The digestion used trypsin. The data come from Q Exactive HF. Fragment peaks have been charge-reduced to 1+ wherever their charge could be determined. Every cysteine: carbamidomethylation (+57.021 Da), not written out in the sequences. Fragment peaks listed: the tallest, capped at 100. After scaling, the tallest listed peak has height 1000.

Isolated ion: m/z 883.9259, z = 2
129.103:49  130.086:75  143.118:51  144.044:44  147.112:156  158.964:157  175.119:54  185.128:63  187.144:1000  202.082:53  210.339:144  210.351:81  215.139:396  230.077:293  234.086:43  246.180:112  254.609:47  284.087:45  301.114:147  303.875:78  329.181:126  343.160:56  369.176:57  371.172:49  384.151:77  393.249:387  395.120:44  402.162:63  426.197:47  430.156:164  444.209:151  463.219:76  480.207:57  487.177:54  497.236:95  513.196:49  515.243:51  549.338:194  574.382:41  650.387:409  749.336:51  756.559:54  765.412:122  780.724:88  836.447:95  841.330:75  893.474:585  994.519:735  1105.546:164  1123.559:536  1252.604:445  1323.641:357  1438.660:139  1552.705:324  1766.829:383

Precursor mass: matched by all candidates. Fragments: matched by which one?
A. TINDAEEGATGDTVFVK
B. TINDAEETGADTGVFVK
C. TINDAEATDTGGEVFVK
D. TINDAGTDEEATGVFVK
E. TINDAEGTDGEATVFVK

Choose B, TINDAEETGADTGVFVK.

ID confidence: near certain
Ions assigned: a2 187.144; y10 994.519; y9 893.474; y11 1123.559; y12 1252.604; y6 650.387; b2 215.139; y3 393.249; p 1766.829; y13 1323.641; y15 1552.705; ND internal 230.077; y5 549.338; NDAE internal 430.156; y11-H2O 1105.546; y1 147.112; b4 444.209; NDA internal 301.114; y14 1438.660; b3 329.181; y7 765.412; y2 246.180; b5-H2O 497.236; y8 836.447; y1-NH3 130.086; IND internal 343.160; ND-CO internal 202.082; b5 515.243; y1-H2O 129.103; b4-H2O 426.197